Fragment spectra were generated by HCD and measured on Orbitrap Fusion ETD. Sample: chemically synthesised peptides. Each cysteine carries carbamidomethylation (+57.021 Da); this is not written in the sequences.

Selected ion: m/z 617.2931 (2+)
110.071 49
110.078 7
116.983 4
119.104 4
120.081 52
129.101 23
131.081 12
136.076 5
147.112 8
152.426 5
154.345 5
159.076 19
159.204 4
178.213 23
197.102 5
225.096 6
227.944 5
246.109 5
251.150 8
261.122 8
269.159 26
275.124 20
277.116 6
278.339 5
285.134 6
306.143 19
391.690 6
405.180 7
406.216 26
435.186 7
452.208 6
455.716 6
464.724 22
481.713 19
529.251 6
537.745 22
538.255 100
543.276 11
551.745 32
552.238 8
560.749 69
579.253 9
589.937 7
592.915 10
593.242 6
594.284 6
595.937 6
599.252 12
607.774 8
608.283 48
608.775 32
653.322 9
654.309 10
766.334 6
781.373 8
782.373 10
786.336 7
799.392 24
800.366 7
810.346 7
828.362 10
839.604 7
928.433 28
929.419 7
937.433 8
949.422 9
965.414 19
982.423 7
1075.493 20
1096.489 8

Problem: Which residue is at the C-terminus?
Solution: Leucine or isoleucine, L/I.

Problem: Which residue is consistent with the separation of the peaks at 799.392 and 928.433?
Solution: With a residue mass of 129.043, glutamate (E) matches the gap of 129.041.

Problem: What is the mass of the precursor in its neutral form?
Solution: (m/z − 1.00728) × 2 = 1232.572 Da.

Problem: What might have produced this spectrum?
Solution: SAFEQQHHHL
Reliability: near certain

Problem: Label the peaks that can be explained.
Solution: 110.071 is imm(H); 120.081 is imm(F); 131.081 is a(2); 159.076 is b(2); 251.150 is y(2)-H2O; 269.159 is y(2); 275.124 is int HH; 277.116 is int FE; 306.143 is b(3); 391.690 is y(6)-NH3++; 405.180 is int FEQ; 406.216 is y(3); 435.186 is b(4); 455.716 is y(7)-H2O++; 464.724 is y(7)++; 529.251 is y(8)-H2O++; 538.255 is y(8)++; 543.276 is y(4); 551.745 is b(9)++; 552.238 is b(9)++ M+1; 608.283 is parent-H2O++; 608.775 is parent-NH3++; 654.309 is y(5)-NH3; 782.373 is y(6)-NH3; 799.392 is y(6); 800.366 is a(7); 810.346 is b(7)-H2O; 828.362 is b(7); 928.433 is y(7); 937.433 is a(8); 965.414 is b(8); 1075.493 is y(8)

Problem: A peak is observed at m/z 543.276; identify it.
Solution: It is y(4) at m/z 543.276: the last 4 residues (HHHL), charge 1+.

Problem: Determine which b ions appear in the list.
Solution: b2, b3, b4, b7, b8 and b9.

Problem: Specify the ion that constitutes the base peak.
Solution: The ion at m/z 538.255 is y(8)++, corresponding to the last 8 residues (FEQQHHHL), charge 2+.